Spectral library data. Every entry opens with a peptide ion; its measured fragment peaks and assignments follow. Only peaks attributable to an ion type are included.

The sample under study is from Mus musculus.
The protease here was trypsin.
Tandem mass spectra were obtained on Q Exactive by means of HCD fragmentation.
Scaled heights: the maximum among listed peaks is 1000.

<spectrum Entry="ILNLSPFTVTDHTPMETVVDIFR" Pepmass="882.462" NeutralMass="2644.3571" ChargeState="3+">
<mz>183.112 199.179 200.138 201.122 217.133 227.174 228.133 229.117 245.127 297.155 315.166 325.186 341.216 435.270 661.318 849.480 880.431 890.430 1044.003 1053.018 1087.537 1096.526 1201.594 1206.613 1210.100 1307.657 1444.721 1559.758 1660.792</mz>
<I>73 570 214 293 67 399 378 118 68 153 67 62 674 371 67 68 118 150 109 527 152 402 179 1000 81 306 290 72 230</I>
<ion>"internal LS-H2O" "a(2)" "internal LN-CO" "internal LS" "internal PF-CO" "b(2)" "internal LN" "internal DI" "internal PF" "internal NLS-H2O" "internal NLS" "y(5)^2" "b(3)" "y(3)" "internal PFTVTD" "y(7)" "y(15)^2" "b(16)-NH3^2" "y(18)-H2O^2" "y(18)^2" "y(19)-H2O^2" "y(19)^2" "y(21)-NH3^2" "y(10)" "y(21)^2" "y(11)" "y(12)" "y(13)" "y(14)"</ion>
</spectrum>
Est. probability: 0.99

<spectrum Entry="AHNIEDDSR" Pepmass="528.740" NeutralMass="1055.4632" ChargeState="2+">
<mz>86.097 110.071 175.119 181.108 209.103 262.150 323.147 493.216 734.329 848.374</mz>
<I>143 503 186 413 1000 984 309 95 174 800</I>
<ion>"L/I immonium" "H immonium" "y(1)" "a(2)" "b(2)" "y(2)" "b(3)" "y(8)^2" "y(6)" "y(7)"</ion>
</spectrum>
Est. probability: 0.99

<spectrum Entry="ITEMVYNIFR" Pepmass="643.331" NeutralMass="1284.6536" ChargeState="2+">
<mz>102.055 104.052 120.080 136.075 175.118 187.143 197.127 200.138 203.102 213.085 215.138 228.133 231.095 235.142 263.138 322.184 326.169 362.136 549.311 712.375 811.440 942.482 1071.527 1172.565</mz>
<I>286 129 1000 742 477 403 448 68 65 80 367 51 253 49 56 65 217 138 139 645 405 573 440 273</I>
<ion>"E immonium" "M immonium" "F immonium" "Y immonium" "y(1)" "a(2)" "b(2)-H2O" "internal NI-CO" "internal TE-CO" "internal TE-H2O" "b(2)" "internal NI" "internal TE" "internal VY-CO" "internal VY" "y(2)" "b(3)-H2O" "internal TEM" "y(4)" "y(5)" "y(6)" "y(7)" "y(8)" "y(9)"</ion>
</spectrum>
Est. probability: 0.90